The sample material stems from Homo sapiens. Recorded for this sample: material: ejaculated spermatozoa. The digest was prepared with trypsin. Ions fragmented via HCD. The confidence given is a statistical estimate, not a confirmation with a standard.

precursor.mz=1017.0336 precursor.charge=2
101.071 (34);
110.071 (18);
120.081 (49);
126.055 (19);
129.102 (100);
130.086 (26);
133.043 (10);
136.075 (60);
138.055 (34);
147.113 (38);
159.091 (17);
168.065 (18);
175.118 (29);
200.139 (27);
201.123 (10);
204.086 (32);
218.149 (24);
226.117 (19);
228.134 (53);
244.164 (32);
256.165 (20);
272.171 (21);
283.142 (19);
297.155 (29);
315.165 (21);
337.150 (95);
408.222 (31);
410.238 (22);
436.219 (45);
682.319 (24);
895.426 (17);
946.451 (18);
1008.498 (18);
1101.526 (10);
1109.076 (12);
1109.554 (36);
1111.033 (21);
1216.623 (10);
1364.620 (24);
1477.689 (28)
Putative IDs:
1) NLSLKLDDLSTC(+57.02)NDLIAK (confidence 90%)
Modifications: carbamidomethylation on C12
Molecular formula: C86H149N23O31S
Error: +0.8 ppm
Share of listed intensity explained: 33%
Cleavages seen: 5 of 17
Protein match: Oxysterol-binding protein 2 (OSBP2, Q969R2)
Protein positions: 308-325
Residues whose order the peaks leave open: N1-L2, L4-L6, D7-I16
Annotation: 129.102 is y1-H2O, 130.086 is y1-NH3, 133.043 is Imm-C(cam), 147.113 is y1, 200.139 is a2, 201.123 is y2-NH3, 218.149 is y2, 228.134 is b2, 297.155 is b3-H2O, 315.165 is b3, 410.238 is b4-H2O, 1364.620 is y12